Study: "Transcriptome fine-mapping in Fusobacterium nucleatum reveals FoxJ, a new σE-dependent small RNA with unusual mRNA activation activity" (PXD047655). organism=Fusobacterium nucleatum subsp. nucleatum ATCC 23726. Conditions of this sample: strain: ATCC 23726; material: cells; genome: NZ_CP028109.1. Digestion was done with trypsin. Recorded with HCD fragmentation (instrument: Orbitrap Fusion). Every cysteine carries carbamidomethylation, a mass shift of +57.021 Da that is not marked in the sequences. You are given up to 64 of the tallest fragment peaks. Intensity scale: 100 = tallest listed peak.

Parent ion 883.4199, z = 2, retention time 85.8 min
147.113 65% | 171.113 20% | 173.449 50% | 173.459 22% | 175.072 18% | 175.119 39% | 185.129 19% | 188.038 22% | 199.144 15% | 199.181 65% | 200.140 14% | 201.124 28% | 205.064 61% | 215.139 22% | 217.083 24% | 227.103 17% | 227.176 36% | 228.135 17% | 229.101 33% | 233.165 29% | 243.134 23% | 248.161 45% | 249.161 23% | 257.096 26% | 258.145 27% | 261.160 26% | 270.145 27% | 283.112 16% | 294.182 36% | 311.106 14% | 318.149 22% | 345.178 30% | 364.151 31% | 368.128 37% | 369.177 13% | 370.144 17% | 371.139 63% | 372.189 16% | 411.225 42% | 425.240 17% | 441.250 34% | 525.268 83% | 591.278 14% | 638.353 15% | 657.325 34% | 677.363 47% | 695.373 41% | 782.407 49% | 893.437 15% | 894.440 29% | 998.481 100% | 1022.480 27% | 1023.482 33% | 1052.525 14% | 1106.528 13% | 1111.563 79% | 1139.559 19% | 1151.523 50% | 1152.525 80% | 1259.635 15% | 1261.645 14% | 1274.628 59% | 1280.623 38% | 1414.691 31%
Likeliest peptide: SSIGM[Oxidation]YLDTSGINYTK [99%]
Theoretical neutral mass: 1764.8240 Da; Error: +0.7 ppm; Explained intensity: 40%; Cleavages seen: 12 of 15; Species: Fusobacterium nucleatum
Annotation:
- y9+, 998.481
- y4+, 525.268
- y10+, 1111.563
- y1+, 147.113
- y11+, 1274.628
- y7+, 782.407
- y6-H2O+, 677.363
- y2+, 248.161
- y3+, 411.225
- y6+, 695.373
- int. GM[Oxidation]Y, 368.128
- y13-CH4SO+, 1414.691
- b4+, 345.178
- b3-H2O+, 270.145
- int. SIG, 258.145
- int. IGM[Oxidation], 318.149
- b2+, 175.072
- int. SGIN, 372.189
- y5+, 638.353
- b6-CH4SO+, 591.278